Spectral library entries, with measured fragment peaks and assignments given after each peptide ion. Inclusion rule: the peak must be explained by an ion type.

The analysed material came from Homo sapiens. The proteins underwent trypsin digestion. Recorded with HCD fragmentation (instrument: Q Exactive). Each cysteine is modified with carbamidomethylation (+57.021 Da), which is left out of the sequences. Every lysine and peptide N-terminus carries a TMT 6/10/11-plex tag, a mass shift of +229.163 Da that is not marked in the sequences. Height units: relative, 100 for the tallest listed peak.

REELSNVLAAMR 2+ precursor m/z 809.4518
158.093 17 y1-NH3
175.119 71 y1
230.170 89 whole tag
289.133 15 y2-NH3
360.170 8 y3-NH3
386.272 17 b1
479.762 21 b6²⁺
529.295 33 b7²⁺
585.838 36 b8²⁺
621.357 36 b9²⁺
627.333 13 b3-NH3
644.356 8 b3
656.876 9 b10²⁺
800.938 90 prec-NH3²⁺
801.440 100 prec-NH3²⁺ M+1
861.462 12 y8
941.485 18 b6-NH3
958.519 19 b6
974.547 17 y9
1040.562 12 b7-NH3
1170.660 9 b8
1232.629 19 y11
1241.707 11 b9
Posterior probability: 99%

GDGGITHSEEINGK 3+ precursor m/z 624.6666
189.087 6 internal SE-CO
211.119 6 internal TH-CO
217.082 8 internal SE
225.098 14 internal HS
230.170 55 whole tag
239.114 12 internal TH
326.145 5 internal THS
346.124 8 internal SEE
374.224 14 a2
376.276 25 y1
402.219 20 b2
425.224 17 b7-H2O²⁺
433.297 61 y2
434.229 34 b7²⁺
459.240 6 b3
468.741 31 b8-H2O²⁺
477.746 35 b8²⁺
483.184 7 internal HSEE
488.267 5 a4
516.262 52 b4
530.314 12 y3-NH3
533.261 31 b9-H2O²⁺
542.267 27 b9²⁺
547.340 95 y3
562.799 6 y8-H2O²⁺
571.803 5 y8²⁺
597.784 13 b10-H2O²⁺
601.351 49 a5
606.788 30 b10²⁺
618.663 6 prec-H2O³⁺
629.346 65 b5
660.424 40 y4
702.399 19 a6
712.383 52 b6-H2O
730.394 100 b6
771.458 5 y5-H2O
772.447 5 y5-NH3
789.467 25 y5
839.456 5 a7
867.452 6 b7
900.498 6 y6-H2O
918.510 21 y6
987.534 5 y7-H2O
988.522 5 y7-NH3
1005.542 35 y7
Posterior probability: 99%

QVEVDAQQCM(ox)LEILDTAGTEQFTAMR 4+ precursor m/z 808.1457
120.081 18 imm F
141.066 11 internal GT-H2O
158.093 15 y1-NH3
159.077 13 internal GT
173.093 11 internal TA
175.119 53 y1
199.072 13 internal DT-H2O
215.103 9 internal VD
217.082 9 internal DT
229.119 11 internal VE
230.171 42 whole tag
231.113 10 y4-NH3²⁺
289.134 18 y2-NH3
306.160 16 y2
330.235 9 a1
358.230 42 b1
377.198 32 y3
457.298 44 b2
478.246 71 y4
586.341 75 b3
625.315 80 y5
685.411 35 b4
735.364 9 y6-H2O
736.347 25 y6-NH3
753.374 81 y6
800.438 100 b5
864.414 9 y7-H2O
871.474 38 b6
882.417 43 y7
983.466 16 y8
999.535 39 b7
1022.476 17 y9-H2O
1040.485 80 y9
1111.521 21 y10
1127.592 45 b8
Posterior probability: 90%

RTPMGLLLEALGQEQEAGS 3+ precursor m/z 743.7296
145.061 13 y2-H2O
163.071 8 y2
186.087 10 internal GQ
216.098 9 y3-H2O
230.170 9 whole tag
240.098 22 internal QE-H2O
243.133 5 internal LE
258.108 17 internal QE
299.171 5 internal LGQ
314.171 2 internal LEA
315.130 6 internal GQE
386.721 3 b5²⁺
443.263 10 b6²⁺
499.804 20 b7²⁺
556.346 36 b8²⁺
620.867 97 b9²⁺
647.379 2 b10-H2O²⁺
656.386 100 b10²⁺
712.927 26 b11²⁺
741.440 20 b12²⁺
755.404 5 b5-NH3
805.468 19 b13²⁺
868.490 5 b6-NH3
869.987 11 b14²⁺
885.517 7 b6
970.610 5 a7
998.607 11 b7
1240.728 12 b9
1311.766 7 b10
1481.868 7 b12
Posterior probability: 99%